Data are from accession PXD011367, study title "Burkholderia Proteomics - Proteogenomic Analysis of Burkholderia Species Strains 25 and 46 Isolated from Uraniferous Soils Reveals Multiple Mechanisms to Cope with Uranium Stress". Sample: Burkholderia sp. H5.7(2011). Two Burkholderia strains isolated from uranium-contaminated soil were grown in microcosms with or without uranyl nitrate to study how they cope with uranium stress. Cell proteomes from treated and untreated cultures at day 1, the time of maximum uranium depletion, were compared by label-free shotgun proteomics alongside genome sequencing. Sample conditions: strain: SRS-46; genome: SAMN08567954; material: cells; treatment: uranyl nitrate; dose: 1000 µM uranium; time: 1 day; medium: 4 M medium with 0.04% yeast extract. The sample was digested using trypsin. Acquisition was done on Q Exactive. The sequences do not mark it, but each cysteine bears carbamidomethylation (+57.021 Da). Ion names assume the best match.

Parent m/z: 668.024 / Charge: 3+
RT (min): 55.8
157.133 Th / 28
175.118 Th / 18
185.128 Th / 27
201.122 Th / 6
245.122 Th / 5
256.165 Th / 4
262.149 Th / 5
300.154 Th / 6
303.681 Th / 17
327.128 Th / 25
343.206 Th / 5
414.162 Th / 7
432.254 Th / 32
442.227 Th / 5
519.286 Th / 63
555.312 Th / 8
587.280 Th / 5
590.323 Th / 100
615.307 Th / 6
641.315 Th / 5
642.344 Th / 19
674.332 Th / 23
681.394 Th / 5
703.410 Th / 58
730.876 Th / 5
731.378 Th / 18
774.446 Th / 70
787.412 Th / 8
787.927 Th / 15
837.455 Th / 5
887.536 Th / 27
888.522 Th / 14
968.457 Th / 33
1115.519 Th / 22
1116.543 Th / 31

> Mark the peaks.
y1 +R (175.12); y2 +S (262.15); y4 +GL (432.25); y5 +S (519.29); y6 +A (590.32); y7 +L (703.41); y8 +A (774.45); y9 +L (887.54); b2 +LA (185.13); b3 +A (256.17); b5 +GE (442.23); b6 +L (555.31); b7 +S (642.34); b10 +PND (968.46); b11 +F (1115.52); y2-NH3 (245.12); y7-H2O²⁺ (343.21); a2 (157.13); internal LS (201.12); internal GEL (300.15); internal PND (327.13); internal SPND (414.16); internal PNDFL (587.28)

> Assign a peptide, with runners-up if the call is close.
LAAGELSPNDFLALASGLSR
Probability correct: 99%

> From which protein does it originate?
Type II secretion system protein GspL (WJ35_11090, A0A119V1P8, Burkholderia ubonensis), residues 383 to 402; it is shared, with other genes numbering 9.

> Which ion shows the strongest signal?
Identity of m/z 590.323: y6 - the last 6 residues (ASGLSR), charge 1+.

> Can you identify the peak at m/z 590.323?
The m/z 590.323 peak is y6, meaning the last 6 residues (ASGLSR), charge 1+.